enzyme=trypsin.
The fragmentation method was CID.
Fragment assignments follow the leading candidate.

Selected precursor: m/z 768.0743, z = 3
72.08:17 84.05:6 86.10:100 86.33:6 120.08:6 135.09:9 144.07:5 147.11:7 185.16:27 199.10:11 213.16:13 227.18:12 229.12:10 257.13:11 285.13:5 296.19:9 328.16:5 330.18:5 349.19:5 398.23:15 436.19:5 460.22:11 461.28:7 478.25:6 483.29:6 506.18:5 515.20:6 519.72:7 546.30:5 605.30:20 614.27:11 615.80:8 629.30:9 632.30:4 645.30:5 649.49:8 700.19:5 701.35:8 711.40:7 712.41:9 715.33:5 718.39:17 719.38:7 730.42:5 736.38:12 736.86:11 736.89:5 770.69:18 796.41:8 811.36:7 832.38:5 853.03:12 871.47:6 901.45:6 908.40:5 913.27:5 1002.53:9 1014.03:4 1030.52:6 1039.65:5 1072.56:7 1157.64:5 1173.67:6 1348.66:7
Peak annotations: immonium L/I 86.10, a(2) 185.16, y(5) 605.30, immonium V 72.08, y(6) 718.39, b(4) 398.23, b(2) 213.16, y(4)-17 460.22, internal-DI 229.12, y(9) 1002.53, y(6)-17 701.35, y(14)^2 796.41, y(1) 147.11, b(10) 1072.56, b(7) 711.40, internal-IIQQ 483.29, y(8)-17 871.47, immonium F 120.08, y(3) 349.19, internal-QQA 328.16
First choice: VLGQEIAFVDIDNGIIQQAMK (strong, 90%)
Monoisotopic mass: 2301.2039 Da | Mass error: -1.2 ppm | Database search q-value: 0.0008 | Order taken from the database: V1-L2, G3-Q4, E5-A7, F8-D10, I11-D12, N13-I15, A19-M20